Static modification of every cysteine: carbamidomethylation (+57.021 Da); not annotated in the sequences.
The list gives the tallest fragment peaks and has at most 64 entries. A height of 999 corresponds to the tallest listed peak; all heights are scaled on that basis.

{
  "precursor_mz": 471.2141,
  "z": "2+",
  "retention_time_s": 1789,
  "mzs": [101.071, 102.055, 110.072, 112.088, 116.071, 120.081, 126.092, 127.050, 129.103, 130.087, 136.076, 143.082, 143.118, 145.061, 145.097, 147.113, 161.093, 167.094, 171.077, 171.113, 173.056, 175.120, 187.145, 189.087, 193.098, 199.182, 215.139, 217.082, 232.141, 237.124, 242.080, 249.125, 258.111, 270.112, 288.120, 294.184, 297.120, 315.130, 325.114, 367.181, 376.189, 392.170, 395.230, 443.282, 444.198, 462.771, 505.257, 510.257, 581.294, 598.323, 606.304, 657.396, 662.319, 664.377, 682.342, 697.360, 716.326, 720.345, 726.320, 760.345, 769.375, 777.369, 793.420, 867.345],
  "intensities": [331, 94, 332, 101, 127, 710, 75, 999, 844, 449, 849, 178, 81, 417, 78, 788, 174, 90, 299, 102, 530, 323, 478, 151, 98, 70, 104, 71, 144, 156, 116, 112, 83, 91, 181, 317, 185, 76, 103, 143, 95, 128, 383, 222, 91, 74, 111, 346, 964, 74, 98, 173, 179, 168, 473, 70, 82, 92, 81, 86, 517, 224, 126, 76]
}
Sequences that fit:
  GDSTADTFK	high
Modifications: none
Chemical formula: C39H60N10O17
Calculated monoisotopic mass: 940.4138 Da
Precursor mass error: -0.2 ppm
Share of listed intensity explained: 46%
Bond coverage: 7 of 8
Annotation: y5 = 581.294 | y1-H2O = 129.103 | y1 = 147.113 | F immonium = 120.081 | b2 = 173.056 | y7 = 769.375 | y6 = 682.342 | y1-NH3 = 130.087 | a2 = 145.061 | y3 = 395.230 | y4 = 510.257 | y2 = 294.184 | int TAD = 288.120 | b3-H2O = 242.080 | y7-H2O 2+ = 376.189 | int TAD-H2O = 270.112

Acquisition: Sample species: Bombyx mori. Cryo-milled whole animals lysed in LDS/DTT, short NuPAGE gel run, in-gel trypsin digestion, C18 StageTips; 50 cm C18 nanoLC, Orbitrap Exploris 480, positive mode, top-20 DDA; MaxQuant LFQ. Sample conditions: material: whole animal; time: pupa, day 3 post-pupation; stage: pupa. The peptides come from proteins digested with trypsin. Instrument: Orbitrap Exploris 480; fragmentation: HCD.